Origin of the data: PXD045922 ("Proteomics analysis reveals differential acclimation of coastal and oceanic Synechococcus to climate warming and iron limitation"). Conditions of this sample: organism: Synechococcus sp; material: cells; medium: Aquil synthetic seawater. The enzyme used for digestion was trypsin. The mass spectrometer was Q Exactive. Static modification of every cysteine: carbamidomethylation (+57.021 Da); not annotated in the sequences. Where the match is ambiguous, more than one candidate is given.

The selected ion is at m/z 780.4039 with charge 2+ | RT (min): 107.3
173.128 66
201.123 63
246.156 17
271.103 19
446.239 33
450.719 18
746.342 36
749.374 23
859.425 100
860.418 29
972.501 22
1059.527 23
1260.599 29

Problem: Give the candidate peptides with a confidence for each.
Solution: SIVSNSIINADAEAR
Conf.: 0.99

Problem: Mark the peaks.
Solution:
- y(8), 859.425
- a(2), 173.128
- b(2), 201.123
- y(7), 746.342
- y(4), 446.239
- y(12), 1260.599
- y(10), 1059.527
- y(9), 972.501
- y(2), 246.156

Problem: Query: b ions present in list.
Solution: b2.

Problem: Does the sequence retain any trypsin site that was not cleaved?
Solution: No.

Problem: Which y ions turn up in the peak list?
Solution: y2, y4, y7, y8, y9, y10 and y12.